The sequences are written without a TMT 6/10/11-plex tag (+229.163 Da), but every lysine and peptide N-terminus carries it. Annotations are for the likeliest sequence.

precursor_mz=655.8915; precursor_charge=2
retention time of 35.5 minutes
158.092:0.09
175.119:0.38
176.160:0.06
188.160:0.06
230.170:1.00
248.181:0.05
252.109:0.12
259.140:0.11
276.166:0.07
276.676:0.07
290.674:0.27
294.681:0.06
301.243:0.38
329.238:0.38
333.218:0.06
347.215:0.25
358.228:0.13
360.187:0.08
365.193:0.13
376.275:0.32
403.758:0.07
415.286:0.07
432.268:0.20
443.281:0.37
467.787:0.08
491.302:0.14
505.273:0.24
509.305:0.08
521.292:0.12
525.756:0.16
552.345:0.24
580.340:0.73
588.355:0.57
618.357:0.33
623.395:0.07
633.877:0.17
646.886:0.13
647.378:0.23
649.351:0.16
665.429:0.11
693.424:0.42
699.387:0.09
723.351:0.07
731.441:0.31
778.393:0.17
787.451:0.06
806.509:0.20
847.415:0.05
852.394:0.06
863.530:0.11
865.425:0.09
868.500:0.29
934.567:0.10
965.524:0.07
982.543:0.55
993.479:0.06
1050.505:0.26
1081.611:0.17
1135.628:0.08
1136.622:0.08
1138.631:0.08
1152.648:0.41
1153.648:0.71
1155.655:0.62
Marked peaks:
- y1, 175.12
- y2, 276.17
- y5, 505.27
- y6, 618.36
- y7, 731.44
- y8, 868.50
- y9, 982.54
- b1, 329.24
- b2, 443.28
- b3, 580.34
- b4, 693.42
- b5, 806.51
- b5(2+), 403.76
- b6, 863.53
- b6(2+), 432.27
- b7, 934.57
- b7(2+), 467.79
- y1-NH3, 158.09
- y2-NH3, 259.14
- y3-NH3, 360.19
- y9-NH3, 965.52
- b8-H2O(2+), 509.31
- a1, 301.24
- a2, 415.29
- a3, 552.35
- a4, 665.43
- precursor-H2O(2+), 646.89
- precursor-NH3(2+), 647.38
- int(NH), 252.11
- int(NHL), 365.19
- whole tag, 230.17
Peptide call: VNHLIGATTR (prob. 0.99)
Mods: only the fixed ones
Theoretical neutral mass: 1309.7669 Da
Share of listed intensity explained: 57%
Species: Drosophila melanogaster
Measured neutral mass: 1309.768 Da

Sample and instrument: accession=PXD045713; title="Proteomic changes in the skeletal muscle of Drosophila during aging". Sample organism: Drosophila melanogaster. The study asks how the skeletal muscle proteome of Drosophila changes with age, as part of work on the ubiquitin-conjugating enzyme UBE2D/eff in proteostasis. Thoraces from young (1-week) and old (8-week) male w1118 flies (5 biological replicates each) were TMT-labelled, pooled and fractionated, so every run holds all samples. Protein digestion was performed with trypsin. MS/MS on Orbitrap Fusion, fragmentation by HCD.